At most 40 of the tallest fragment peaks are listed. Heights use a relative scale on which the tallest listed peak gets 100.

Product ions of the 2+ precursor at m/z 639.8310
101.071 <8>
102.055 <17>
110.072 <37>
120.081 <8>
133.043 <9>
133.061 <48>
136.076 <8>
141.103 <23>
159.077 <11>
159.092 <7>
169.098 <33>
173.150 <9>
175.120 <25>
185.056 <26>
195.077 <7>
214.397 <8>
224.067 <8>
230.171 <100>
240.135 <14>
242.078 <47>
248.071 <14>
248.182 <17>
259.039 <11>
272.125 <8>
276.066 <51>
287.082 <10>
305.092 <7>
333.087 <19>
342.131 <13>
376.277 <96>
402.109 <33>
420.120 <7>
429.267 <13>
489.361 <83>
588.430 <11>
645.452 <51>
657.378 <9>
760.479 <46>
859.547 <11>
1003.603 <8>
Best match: DC[Carbamidomethyl]GSVDGVIK[TMT6plex], confident
Bond coverage: 8 of 9; From protein: NPC intracellular cholesterol transporter 2 (NPC2, P61916); Species: Homo sapiens; Observed mass: 1277.647 Da; Order not shown by the fragments: D1-C2
Annotation: immonium C(cam) at 133.043, whole tag at 230.171, a2 at 248.071, int. VDG at 272.125, b2 at 276.066, a3 at 305.092, b3 at 333.087, y1 at 376.277, b4-H2O at 402.109, b4 at 420.120, y2 at 489.361, y3 at 588.430, y4 at 645.452, y5 at 760.479, y6 at 859.547, y8 at 1003.603

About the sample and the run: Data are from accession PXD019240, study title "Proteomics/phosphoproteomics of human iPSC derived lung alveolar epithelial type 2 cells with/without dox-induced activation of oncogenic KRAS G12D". The sample was taken from Homo sapiens. Experimental condition: strain: iPSC line with NKX2-1 GFP and SFTPC tdTomato reporters; material: iPSC-derived alveolar epithelial type 2 cells; genotype: doxycycline-inducible KRAS G12D in AAVS1; extract: whole proteome; tmt mix: doxycycline vs vehicle. The protein sample was treated with trypsin for digestion. Instrument used: Q Exactive HF-X. Peaks come from MaxQuant's processed lists, in which most multiply charged fragments are given as 1+.